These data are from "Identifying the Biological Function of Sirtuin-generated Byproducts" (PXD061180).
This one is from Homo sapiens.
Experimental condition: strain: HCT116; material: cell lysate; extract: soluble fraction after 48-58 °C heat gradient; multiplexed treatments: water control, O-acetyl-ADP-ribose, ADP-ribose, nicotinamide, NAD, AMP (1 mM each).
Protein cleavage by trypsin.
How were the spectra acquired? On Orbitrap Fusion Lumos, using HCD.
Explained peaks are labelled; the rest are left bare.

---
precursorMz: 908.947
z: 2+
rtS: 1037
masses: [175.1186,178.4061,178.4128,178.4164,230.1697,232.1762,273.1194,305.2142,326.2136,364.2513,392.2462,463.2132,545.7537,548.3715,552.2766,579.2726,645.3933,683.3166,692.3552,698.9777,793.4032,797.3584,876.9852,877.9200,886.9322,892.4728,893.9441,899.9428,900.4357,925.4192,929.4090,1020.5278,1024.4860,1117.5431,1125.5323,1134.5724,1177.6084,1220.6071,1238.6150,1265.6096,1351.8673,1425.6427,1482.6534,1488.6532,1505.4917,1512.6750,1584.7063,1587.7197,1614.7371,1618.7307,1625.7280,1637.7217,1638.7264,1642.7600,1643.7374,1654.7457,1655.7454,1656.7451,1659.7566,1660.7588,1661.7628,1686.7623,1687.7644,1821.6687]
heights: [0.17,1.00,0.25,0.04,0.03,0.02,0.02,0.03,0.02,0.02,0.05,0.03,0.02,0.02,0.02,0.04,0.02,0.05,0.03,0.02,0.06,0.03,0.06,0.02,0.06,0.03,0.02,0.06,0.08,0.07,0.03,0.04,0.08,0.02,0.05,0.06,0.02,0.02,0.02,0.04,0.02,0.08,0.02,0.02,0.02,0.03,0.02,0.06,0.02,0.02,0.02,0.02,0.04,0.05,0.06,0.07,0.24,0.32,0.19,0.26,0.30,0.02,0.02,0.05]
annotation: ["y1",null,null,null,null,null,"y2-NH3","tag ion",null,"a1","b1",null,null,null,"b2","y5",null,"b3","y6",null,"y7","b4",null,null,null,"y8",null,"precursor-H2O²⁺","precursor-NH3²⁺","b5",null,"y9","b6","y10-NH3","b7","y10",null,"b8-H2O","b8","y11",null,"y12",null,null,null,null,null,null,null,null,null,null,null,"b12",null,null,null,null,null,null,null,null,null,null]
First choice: (tmtpro)-SC(cam)MNQVTISTTDR (prob. 99%)
Mods: a TMTpro tag on the N-terminus and carbamidomethylation on C2 | Formula: C66[13C]7H126N20[15N]2O27S2 | Bond coverage: 9 of 12 | Precursor neutral mass: 1815.879 Da | Residues the ladder does not order: S9-D12